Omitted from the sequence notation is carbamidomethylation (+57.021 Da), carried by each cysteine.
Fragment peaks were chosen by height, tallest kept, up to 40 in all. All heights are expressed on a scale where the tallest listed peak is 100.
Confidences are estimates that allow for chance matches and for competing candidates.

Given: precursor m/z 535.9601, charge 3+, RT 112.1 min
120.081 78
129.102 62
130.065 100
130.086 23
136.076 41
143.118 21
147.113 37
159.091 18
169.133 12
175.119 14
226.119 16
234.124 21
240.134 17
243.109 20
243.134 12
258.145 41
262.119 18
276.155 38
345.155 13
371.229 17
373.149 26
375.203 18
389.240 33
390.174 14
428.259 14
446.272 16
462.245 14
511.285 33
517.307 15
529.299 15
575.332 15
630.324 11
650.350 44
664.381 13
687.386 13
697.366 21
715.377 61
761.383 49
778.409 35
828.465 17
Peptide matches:
1. KLEWTGLQNFLEK (99%)
Elemental formula: C75H116N18O21
Calculated monoisotopic mass: 1604.8562 Da
Precursor mass error: +1.4 ppm
Neutral mass: 1604.858 Da
Peak identities:
mz,ion
120.081,immonium F
129.102,y1-18
130.086,y1-17
147.113,y1
159.091,immonium W
234.124,NF-28 internal
243.109,QN internal
243.134,LE internal
258.145,y2-18
262.119,NF internal
276.155,y2
345.155,WTG internal
371.229,b3
375.203,NFL internal
389.240,y3
390.174,QNF internal
650.350,y5
687.386,a6
697.366,b6-18
715.377,b6
761.383,y6-17
778.409,y6
828.465,b7
Likely interfering peptide: IPQVHIPEKPVLEFASALR, charge 4, m/z 536.81; its peaks: y1 175.119, y4 446.272, y5 517.307, b5 575.332, y6 664.381

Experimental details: The sample material stems from Glycine max. Sample details: material: leaf; setting: growth chamber, vermiculite; time: 28 days after planting. The digesting enzyme was trypsin. Tandem mass spectra were obtained on Q Exactive HF.